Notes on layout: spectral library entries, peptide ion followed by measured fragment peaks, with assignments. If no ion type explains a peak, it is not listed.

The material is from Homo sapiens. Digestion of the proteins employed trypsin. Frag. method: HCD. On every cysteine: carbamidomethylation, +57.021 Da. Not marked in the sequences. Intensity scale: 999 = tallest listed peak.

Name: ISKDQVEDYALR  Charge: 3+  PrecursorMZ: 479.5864
201.123: 999 <b2>, 136.076: 487 <imm(Y)>, 662.334: 462 <y11++>, 637.329: 441 <y5>, 766.369: 406 <y6>, 175.119: 363 <y1>
522.307: 325 <y4>, 288.202: 181 <y2>, 1108.521: 164 <y9>, 572.299: 87 <b5>, 619.314: 87 <y5-H2O>, 748.356: 85 <y6-H2O>
359.240: 79 <y3>, 653.823: 74 <y11-NH3++>, 173.128: 74 <a2>
Est. probability: 99%

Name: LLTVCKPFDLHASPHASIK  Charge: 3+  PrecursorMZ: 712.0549
199.180: 999 <a2>, 129.102: 835 <y1-H2O>, 110.071: 604 <imm(H)>, 227.175: 507 <b2>, 810.446: 490 <y8>, 289.132: 365 <internal CK>
954.492: 350 <y17++>, 710.372: 303 <y13++>, 147.113: 281 <y1>, 854.435: 276 <y15++>, 1419.738: 269 <y13>, 652.375: 261 <y6>
739.408: 257 <y7>, 120.081: 254 <imm(F)>, 310.212: 242 <b3-H2O>, 328.222: 233 <b3>, 530.797: 203 <y10++>, 474.257: 199 <y9++>
133.043: 198 <imm(C(cam))>, 201.123: 195 <y4-NH3++>, 774.419: 163 <y14++>, 947.504: 159 <y9>, 215.138: 158 <internal LT>, 130.086: 157 <y1-NH3>
903.969: 149 <y16++>, 636.665: 147 <y17+++>, 251.149: 141 <internal LH>, 187.144: 137 <internal LT-CO>, 361.154: 130 <internal TVC>, 347.228: 124 <y3>
260.105: 122 <internal VC>, 418.265: 122 <y4>, 1074.556: 114 <b9>, 674.359: 104 <y18+++>, 409.279: 94 <b4-H2O>, 260.196: 88 <y2>
197.128: 71 <internal LT-H2O>, 1060.595: 70 <y10>, 845.434: 69 <y15-H2O++>, 209.104: 69 <internal HA>, 845.922: 65 <y15-NH3++>, 1187.656: 65 <b10>
Est. probability: 99%

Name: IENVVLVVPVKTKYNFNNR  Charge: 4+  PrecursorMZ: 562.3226
120.081: 999 <imm(F)>, 136.075: 421 <imm(Y)>, 175.118: 382 <y1>, 215.139: 245 <a2>, 1056.518: 206 <y8>, 827.373: 189 <y6>
690.870: 178 <y11++>, 243.132: 171 <b2>, 102.055: 169 <imm(E)>, 312.227: 123 <internal VVL>, 1380.734: 116 <y11>, 955.470: 115 <y7>
592.810: 110 <y9++>, 357.176: 98 <b3>, 664.310: 85 <y5>, 343.160: 80 <internal ENV>, 1184.618: 77 <y9>
Est. probability: 99%

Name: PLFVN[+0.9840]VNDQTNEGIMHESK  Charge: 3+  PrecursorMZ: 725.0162
183.149: 999 <a2>, 211.144: 784 <b2>, 358.213: 429 <b3>, 147.113: 229 <y1>, 120.081: 210 <imm(F)>, 801.391: 201 <y7>
129.103: 191 <y1-H2O>, 631.287: 187 <y5>, 500.247: 181 <y4>, 234.145: 168 <y2>, 219.149: 142 <internal FV-CO>, 457.282: 114 <b4>
110.072: 111 <imm(H)>, 187.108: 109 <internal VN[+0.9840]-CO>, 130.087: 106 <y1-NH3>, 345.177: 100 <y3-H2O>, 104.053: 98 <imm(M)>, 429.286: 95 <a4>
101.072: 93 <imm(Q)>, 363.189: 92 <y3>, 572.310: 90 <b5>, 230.078: 84 <internal ND>, 267.109: 84 <internal HE>, 1044.482: 78 <y9>
671.381: 77 <b6>, 244.093: 75 <internal DQ>, 930.435: 75 <y8>, 858.882: 75 <y15++>, 444.173: 67 <internal N[+0.9840]VND>, 1145.526: 63 <y10>
247.145: 61 <internal FV>, 329.146: 61 <internal N[+0.9840]VN>, 215.103: 55 <internal VN[+0.9840]>, 261.160: 54 <internal LF>, 269.107: 53 <internal MH>, 233.165: 48 <internal LF-CO>
Est. probability: 98%